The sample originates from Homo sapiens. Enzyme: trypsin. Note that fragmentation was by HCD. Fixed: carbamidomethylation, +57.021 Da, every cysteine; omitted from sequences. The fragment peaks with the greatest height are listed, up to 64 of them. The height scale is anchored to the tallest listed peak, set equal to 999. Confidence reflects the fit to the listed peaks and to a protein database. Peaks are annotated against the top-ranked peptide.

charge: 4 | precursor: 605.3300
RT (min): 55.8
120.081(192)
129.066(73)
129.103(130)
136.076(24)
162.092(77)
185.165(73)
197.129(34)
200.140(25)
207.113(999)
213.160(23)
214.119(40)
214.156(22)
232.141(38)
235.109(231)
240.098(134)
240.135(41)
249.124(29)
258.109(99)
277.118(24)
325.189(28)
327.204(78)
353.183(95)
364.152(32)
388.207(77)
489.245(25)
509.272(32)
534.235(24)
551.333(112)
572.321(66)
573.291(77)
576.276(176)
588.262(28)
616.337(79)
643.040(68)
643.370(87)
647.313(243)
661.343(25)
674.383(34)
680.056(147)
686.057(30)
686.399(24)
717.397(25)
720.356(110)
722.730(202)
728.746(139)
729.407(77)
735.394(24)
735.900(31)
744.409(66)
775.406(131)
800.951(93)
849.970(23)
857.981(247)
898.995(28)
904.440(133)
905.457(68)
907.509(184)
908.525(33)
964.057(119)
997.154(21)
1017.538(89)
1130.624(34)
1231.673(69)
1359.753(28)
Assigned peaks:
* 120.081 = F immonium
* 185.165 = int LV-CO
* 200.140 = int KA
* 207.113 = a2
* 213.160 = int LV
* 214.119 = int VN
* 232.141 = y2
* 235.109 = b2
* 240.098 = int EQ-H2O
* 249.124 = int FE-CO
* 258.109 = int EQ
* 277.118 = int FE
* 327.204 = int LVN
* 364.152 = b3
* 388.207 = y7²⁺
* 489.245 = y4
* 509.272 = y9²⁺
* 572.321 = y15³⁺
* 576.276 = y5
* 588.262 = b5-NH3
* 616.337 = y11²⁺
* 643.040 = y17³⁺
* 643.370 = y17³⁺ M+1
* 647.313 = y6
* 728.746 = y19³⁺
* 735.900 = y13-NH3²⁺
* 744.409 = y13²⁺
* 775.406 = y7
* 800.951 = y14²⁺
* 857.981 = y15²⁺
* 898.995 = y16-NH3²⁺
* 904.440 = y8
* 907.509 = y16²⁺
* 964.057 = y17²⁺
* 1017.538 = y9
* 1130.624 = y10
* 1231.673 = y11
* 1359.753 = y12
Peptide matches:
1. SFEQLVNLQKTLLEKASQEGR	99%
Precursor error: -0.2 ppm | Share of listed intensity explained: 73% | Backbone bonds with an ion: 17 of 20 | Protein: Chromodomain-helicase-DNA-binding protein 1-like (CHD1L, Q86WJ1) | Position in protein: 591-611 | Protein's organism: Homo sapiens